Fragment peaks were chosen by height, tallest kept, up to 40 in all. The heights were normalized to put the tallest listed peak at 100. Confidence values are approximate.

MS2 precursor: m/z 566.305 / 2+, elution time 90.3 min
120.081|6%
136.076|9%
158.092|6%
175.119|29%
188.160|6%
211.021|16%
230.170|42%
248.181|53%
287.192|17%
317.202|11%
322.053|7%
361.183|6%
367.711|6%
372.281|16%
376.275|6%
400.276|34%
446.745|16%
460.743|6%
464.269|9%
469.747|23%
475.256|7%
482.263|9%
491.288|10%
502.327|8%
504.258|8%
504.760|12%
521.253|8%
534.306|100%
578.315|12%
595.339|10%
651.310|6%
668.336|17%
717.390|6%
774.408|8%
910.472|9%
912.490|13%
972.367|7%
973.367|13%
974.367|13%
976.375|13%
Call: (+229.16)-GLPPSM(+15.99)ER
Estimated confidence: 45%
Could also be: something else - 55%
Fragment annotation:
120.081|6% <unknown>
136.076|9% <unknown>
158.092|6% <y1-NH3>
175.119|29% <y1>
188.160|6% <unknown>
211.021|16% <unknown>
230.170|42% <tag ion>
248.181|53% <unknown>
287.192|17% <b1>
317.202|11% <unknown>
322.053|7% <unknown>
361.183|6% <unknown>
367.711|6% <unknown>
372.281|16% <a2>
376.275|6% <unknown>
400.276|34% <b2>
446.745|16% <unknown>
460.743|6% <unknown>
464.269|9% <unknown>
469.747|23% <unknown>
475.256|7% <unknown>
482.263|9% <unknown>
491.288|10% <unknown>
502.327|8% <unknown>
504.258|8% <unknown>
504.760|12% <unknown>
521.253|8% <unknown>
534.306|100% <parent-CH4SO++>
578.315|12% <unknown>
595.339|10% <unknown>
651.310|6% <unknown>
668.336|17% <y6-CH4SO>
717.390|6% <unknown>
774.408|8% <unknown>
910.472|9% <unknown>
912.490|13% <unknown>
972.367|7% <unknown>
973.367|13% <unknown>
974.367|13% <unknown>
976.375|13% <unknown>

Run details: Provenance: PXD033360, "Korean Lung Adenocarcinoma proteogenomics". The sample under study is from Homo sapiens. Sample details: material: lung tissue; clinical group: never-smoker lung adenocarcinoma without EGFR or ALK alteration; extract: tryptic peptides, high-pH reversed-phase fraction, global proteome; fraction: 8. Protein digestion was performed with trypsin. Setup: Q Exactive, HCD.